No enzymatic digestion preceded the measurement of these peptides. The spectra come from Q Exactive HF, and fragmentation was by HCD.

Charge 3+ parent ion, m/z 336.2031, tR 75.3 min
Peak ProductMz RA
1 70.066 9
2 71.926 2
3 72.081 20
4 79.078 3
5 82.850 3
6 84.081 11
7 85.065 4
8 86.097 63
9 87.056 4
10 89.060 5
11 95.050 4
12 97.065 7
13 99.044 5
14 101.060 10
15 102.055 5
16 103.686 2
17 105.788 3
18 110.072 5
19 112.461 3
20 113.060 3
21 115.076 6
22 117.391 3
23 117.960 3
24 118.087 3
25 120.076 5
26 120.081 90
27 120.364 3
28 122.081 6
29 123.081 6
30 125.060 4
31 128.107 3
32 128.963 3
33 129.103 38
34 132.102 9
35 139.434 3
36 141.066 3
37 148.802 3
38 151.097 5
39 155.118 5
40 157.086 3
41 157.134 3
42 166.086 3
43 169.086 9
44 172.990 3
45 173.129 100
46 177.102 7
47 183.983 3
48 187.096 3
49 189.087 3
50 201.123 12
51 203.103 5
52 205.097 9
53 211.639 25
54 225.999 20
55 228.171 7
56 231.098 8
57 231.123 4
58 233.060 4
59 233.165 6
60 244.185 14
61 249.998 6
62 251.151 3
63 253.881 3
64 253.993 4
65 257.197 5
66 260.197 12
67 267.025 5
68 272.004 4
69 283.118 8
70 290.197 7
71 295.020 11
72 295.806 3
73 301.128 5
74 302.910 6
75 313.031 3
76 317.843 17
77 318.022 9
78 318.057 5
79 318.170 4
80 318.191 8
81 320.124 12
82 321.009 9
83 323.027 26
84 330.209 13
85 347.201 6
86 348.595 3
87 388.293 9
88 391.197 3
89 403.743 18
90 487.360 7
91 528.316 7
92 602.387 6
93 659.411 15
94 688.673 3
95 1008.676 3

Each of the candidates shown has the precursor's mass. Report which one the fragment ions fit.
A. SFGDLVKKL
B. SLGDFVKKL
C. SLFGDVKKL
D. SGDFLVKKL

Option C, SLFGDVKKL. In terms of matched b and y ions, the counts are 5 for A, 7 for B, 10 for C and 5 for D.

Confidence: firm, 99%
Peak identities:
72.081,Imm-V
84.081,Imm-K-NH3
86.097,Imm-L/I
120.081,Imm-F
132.102,y1
173.129,a2
177.102,int(FG-CO)
201.123,b2
205.097,int(FG)
228.171,int(VK)
244.185,y4++
257.197,int(KK)
260.197,y2
320.124,int(FGD)
330.209,y6++
388.293,y3
403.743,y7++
487.360,y4
602.387,y5
659.411,y6